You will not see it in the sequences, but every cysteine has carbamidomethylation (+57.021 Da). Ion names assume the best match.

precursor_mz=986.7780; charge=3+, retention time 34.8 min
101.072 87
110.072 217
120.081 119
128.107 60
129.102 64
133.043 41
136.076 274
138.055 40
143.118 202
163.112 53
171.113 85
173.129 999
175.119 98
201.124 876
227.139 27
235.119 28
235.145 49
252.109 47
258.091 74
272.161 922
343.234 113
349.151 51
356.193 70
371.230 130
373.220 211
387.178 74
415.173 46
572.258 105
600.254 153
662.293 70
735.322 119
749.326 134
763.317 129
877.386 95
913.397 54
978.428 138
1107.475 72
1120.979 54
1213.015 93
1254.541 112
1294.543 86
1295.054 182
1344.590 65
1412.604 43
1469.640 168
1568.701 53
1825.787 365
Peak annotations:
Q immonium	101.07
H immonium	110.07
F immonium	120.08
C(cam) immonium	133.04
Y immonium	136.08
int(AV-CO)	143.12
int(AV)	171.11
a2	173.13
y1	175.12
b2	201.12
int(HP)	235.12
int(GGH)	252.11
int(PC)	258.09
b3	272.16
a4	343.23
int(YGQ)	349.15
y3-NH3	356.19
b4	371.23
y3	373.22
int(YGGH)	415.17
y5	662.29
y13^2	735.32
y6	749.33
y7	877.39
y16^2	913.40
y8	978.43
y9	1107.48
y22^2	1213.02
y10	1254.54
y23^2	1294.54
y23^2+i	1295.05
y12	1412.60
y13	1469.64
y14	1568.70
y16	1825.79
Candidate: SIAVYGQYGGHPCVGSAFETQSCEPTR
Assignment confidence: 99%
Next best: nothing close
Modifications: only the fixed ones
Elemental formula: C126H188N36O43S2
Calculated monoisotopic mass: 2957.3072 Da
Intensity explained: 88%
Backbone bonds with an ion: 16 of 26
Source protein: Complement component C7 (C7, A0A9L0TLN0)
Residues: 264-290
Protein's organism: Equus caballus

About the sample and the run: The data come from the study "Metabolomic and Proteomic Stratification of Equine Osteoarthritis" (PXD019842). The sample was taken from Equus caballus. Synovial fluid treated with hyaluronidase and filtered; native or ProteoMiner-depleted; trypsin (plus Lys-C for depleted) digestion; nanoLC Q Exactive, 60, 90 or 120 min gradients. Recorded for this sample: material: synovial fluid; extract: native (no depletion). Peptides were produced with trypsin as the protease. The mass spectrometer used for acquisition was Q Exactive.